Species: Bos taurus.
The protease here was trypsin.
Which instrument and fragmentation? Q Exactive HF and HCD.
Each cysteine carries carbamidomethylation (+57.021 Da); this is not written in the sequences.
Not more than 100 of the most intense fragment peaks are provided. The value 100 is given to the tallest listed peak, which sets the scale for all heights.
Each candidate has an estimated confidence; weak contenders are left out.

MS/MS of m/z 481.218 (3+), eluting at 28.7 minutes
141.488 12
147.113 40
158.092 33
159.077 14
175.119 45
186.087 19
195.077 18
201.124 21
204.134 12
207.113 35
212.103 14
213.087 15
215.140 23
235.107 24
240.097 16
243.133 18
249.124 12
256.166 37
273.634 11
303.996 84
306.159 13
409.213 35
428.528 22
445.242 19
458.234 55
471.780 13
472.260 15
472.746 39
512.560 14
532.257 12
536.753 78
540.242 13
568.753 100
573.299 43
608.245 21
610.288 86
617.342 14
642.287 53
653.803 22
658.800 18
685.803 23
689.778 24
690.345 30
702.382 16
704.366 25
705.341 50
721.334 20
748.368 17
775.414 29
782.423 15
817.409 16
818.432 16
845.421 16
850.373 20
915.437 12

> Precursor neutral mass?
1440.632 Da, the result of (m/z minus 1.00728) times 3.

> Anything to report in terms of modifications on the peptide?
The answer is yes: oxidation on M5.

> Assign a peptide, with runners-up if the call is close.
ASFGM(ox)DEEERVR (confidence 0.99)

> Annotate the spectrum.
y_1-NH3 = 158.092; b_2 = 159.077; y_1 = 175.119; y_6++ = 409.213; y_10+++ = 428.528; y_9-CH4SO++ = 536.753; y_8++ = 540.242; y_9++ = 568.753; y_10-CH4SO++ = 610.288; y_10++ = 642.287; y_11-CH4SO++ = 653.803; y_11++ = 685.803; y_6 = 817.409